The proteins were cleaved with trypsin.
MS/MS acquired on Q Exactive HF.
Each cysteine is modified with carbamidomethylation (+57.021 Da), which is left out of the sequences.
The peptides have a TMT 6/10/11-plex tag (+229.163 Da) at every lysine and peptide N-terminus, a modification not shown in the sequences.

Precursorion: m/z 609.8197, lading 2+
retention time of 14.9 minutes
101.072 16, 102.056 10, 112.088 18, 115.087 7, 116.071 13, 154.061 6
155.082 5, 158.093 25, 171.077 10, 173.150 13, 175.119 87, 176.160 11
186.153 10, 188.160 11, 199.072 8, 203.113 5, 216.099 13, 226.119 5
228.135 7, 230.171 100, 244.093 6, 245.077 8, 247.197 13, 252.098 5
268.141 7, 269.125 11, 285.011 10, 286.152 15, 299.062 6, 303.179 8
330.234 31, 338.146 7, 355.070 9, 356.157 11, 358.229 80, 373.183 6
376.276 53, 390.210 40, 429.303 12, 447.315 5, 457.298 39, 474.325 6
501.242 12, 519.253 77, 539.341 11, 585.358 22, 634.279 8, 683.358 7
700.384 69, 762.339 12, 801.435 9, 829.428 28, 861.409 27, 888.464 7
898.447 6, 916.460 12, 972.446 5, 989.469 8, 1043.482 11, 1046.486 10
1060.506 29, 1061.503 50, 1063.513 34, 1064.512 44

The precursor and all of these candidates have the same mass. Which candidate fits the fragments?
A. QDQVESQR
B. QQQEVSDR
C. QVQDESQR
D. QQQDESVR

Candidate C: QVQDESQR.

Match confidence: 99%
Peaks accounted for:
ion	m/z
y(1)	175.12
y(2)	303.18
y(3)	390.21
y(4)	519.25
y(5)	634.28
y(6)	762.34
y(7)	861.41
b(1)	358.23
b(2)	457.30
b(3)	585.36
b(4)	700.38
b(5)	829.43
b(6)	916.46
y(1)-NH3	158.09
y(2)-NH3	286.15
y(3)-NH3	373.18
y(4)-H2O	501.24
b(4)-NH3	683.36
b(6)-H2O	898.45
a(1)	330.23
a(2)	429.30
a(5)	801.44
a(6)	888.46
internal SQ	216.10
internal VQ	228.14
internal QD	244.09
internal DE	245.08
imm Q	101.07
imm E	102.06
imm R-NH3	112.09
cleaved tag	230.17